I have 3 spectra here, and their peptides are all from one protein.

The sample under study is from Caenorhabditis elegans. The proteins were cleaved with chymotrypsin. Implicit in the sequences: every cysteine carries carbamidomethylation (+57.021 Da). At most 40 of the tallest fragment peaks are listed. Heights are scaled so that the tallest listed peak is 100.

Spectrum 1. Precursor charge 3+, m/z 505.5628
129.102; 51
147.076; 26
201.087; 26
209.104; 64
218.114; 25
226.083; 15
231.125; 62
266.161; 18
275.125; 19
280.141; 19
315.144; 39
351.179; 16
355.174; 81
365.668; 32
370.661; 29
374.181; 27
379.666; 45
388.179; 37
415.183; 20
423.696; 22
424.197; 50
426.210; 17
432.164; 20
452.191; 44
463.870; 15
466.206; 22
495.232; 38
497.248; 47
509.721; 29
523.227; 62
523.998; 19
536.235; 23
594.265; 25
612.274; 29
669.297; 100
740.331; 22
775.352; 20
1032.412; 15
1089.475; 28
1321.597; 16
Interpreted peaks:
- 147.076: y1
- 201.087: y2-NH3
- 209.104: AH internal
- 218.114: y2
- 266.161: b2
- 275.125: HH internal
- 280.141: AAH internal
- 315.144: b5-NH3^2
- 351.179: AAHA internal
- 355.174: y3
- 379.666: b6-NH3^2
- 388.179: b6^2
- 415.183: b7-NH3^2
- 423.696: b7^2
- 426.210: y4
- 497.248: y5
- 509.721: b9^2
- 536.235: b10-H2O^2
- 594.265: y6-H2O
- 612.274: y6
- 669.297: y7
- 740.331: y8
- 775.352: b6
- 1089.475: b10
Call: KHHENEAGDAAHAQ (0.99)

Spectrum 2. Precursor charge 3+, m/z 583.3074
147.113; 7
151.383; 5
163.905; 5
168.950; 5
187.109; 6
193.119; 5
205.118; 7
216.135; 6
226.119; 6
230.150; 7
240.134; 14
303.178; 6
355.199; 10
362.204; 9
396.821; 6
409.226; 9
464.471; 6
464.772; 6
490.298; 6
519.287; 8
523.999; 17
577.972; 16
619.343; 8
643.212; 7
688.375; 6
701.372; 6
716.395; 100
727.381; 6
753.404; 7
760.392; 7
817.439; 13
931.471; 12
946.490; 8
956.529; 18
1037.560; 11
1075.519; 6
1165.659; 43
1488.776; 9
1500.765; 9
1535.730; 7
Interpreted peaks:
- 147.113: y1
- 187.109: SV internal
- 216.135: KS internal
- 230.150: b2
- 355.199: PEK internal
- 362.204: y3
- 409.226: y7^2
- 490.298: y4
- 619.343: y5
- 716.395: y6
- 817.439: y7
- 931.471: b8
- 946.490: y8
- 1075.519: y9
- 1500.765: y13-H2O
Call: TKEKSVEETPEKSQK (0.99)

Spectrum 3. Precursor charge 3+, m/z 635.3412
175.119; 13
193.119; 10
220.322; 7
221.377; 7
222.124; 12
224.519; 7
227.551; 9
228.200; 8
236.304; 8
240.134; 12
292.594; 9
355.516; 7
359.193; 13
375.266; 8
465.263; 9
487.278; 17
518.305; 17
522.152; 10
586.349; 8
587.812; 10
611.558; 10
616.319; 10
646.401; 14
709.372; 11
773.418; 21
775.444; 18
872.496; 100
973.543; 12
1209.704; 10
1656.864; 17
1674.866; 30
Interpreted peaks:
- 175.119: y1
- 359.193: b3
- 518.305: y4
- 616.319: y10^2
- 646.401: y5
- 709.372: y12^2
- 773.418: y13^2
- 775.444: y6
- 872.496: y7
- 973.543: y8
- 1656.864: y14-H2O
- 1674.866: y14
Call: TKEKSVEETPEKSQKR (0.99)

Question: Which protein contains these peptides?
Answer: KH domain-containing protein akap-1 (akap-1, Q09285).

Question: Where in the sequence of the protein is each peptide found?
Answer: TKEKSVEETPEKSQK (442-456), TKEKSVEETPEKSQKR (442-457), KHHENEAGDAAHAQ (461-474).

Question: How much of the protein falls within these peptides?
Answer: Coverage: 30 of 867 residues, 3%.